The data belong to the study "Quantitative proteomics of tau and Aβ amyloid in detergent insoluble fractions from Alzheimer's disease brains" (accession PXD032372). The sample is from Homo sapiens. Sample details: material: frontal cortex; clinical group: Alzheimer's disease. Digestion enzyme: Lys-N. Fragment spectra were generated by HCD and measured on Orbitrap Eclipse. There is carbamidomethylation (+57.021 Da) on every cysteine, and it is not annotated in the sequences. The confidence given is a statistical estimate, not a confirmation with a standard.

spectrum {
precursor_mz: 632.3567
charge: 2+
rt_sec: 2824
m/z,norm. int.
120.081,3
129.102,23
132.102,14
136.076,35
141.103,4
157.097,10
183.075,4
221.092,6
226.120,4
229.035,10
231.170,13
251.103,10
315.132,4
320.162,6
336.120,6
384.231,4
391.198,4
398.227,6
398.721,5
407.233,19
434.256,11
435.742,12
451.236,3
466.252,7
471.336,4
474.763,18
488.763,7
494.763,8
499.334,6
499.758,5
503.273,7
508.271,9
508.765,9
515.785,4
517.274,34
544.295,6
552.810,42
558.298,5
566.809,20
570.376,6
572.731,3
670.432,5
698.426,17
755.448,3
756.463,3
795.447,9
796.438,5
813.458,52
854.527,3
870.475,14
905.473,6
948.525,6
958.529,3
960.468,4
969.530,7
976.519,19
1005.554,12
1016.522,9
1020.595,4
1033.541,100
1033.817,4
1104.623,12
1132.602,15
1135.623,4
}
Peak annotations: 132.102 = y1 | 231.170 = y2 | 499.334 = b4 | 570.376 = b5 | 698.426 = b6 | 813.458 = b7 | 407.233 = b7(2+) | 976.519 = b8 | 488.763 = b8(2+) | 1033.541 = b9 | 517.274 = b9(2+) | 1132.602 = b10 | 566.809 = b10(2+) | 795.447 = b7-H2O | 796.438 = b7-NH3 | 398.227 = b7-H2O(2+) | 398.721 = b7-NH3(2+) | 1016.522 = b9-NH3 | 508.271 = b9-H2O(2+) | 508.765 = b9-NH3(2+) | 558.298 = b10-NH3(2+) | 471.336 = a4 | 670.432 = a6 | 948.525 = a8 | 129.102 = int GV-CO | 157.097 = int GV | 221.092 = int YG | 315.132 = int AQD | 320.162 = int YGV | 336.120 = int DYG | 136.076 = immonium Y
Best hit: KRTIAQDYGVL
Confidence: high
Theoretical neutral mass: 1262.6983 Da
Cleavages seen: 7 of 10
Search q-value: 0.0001
Organism: Homo sapiens
Residues whose order the peaks leave open: K1-I4